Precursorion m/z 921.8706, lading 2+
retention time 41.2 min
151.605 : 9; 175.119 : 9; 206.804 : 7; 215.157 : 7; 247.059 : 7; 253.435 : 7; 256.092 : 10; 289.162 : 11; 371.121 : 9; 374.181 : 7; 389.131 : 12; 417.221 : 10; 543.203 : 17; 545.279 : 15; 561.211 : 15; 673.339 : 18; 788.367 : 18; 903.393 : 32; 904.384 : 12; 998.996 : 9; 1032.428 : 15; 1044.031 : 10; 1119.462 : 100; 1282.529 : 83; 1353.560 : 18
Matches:
1. GSEDTAYSEDDQQQNR (confident, 99%)
PTMs: none; Monoisotopic mass: 1841.7300 Da; Precursor mass error: -1.8 ppm; Explained intensity: 84%; Bonds covered: 12 of 15; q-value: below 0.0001; Protein match: tRNA 5-methylaminomethyl-2-thiouridine biosynthesis bifunctional protein MnmC (mnmC, P77182); Residues: 524-539; Neutral mass: 1841.727 Da
Peak identities: 175.119 y1, 256.092 b3-18, 289.162 y2, 371.121 b4-18, 389.131 b4, 417.221 y3, 543.203 b6-18, 545.279 y4, 561.211 b6, 673.339 y5, 788.367 y6, 903.393 y7, 1032.428 y8, 1119.462 y9, 1282.529 y10, 1353.560 y11

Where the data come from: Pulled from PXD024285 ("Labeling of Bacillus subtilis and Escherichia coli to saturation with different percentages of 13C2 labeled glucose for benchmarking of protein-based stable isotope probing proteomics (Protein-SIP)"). The study's record names Escherichia coli and Bacillus subtilis subsp. subtilis 6051-HGW. The sample: strain: K12; material: cells; medium: M9 minimal medium with glucose; treatment: glucose-2-13C labeling; dose: 0% 13C2 glucose (natural abundance). Digested with trypsin. Data were collected with HCD fragmentation on Q Exactive Plus.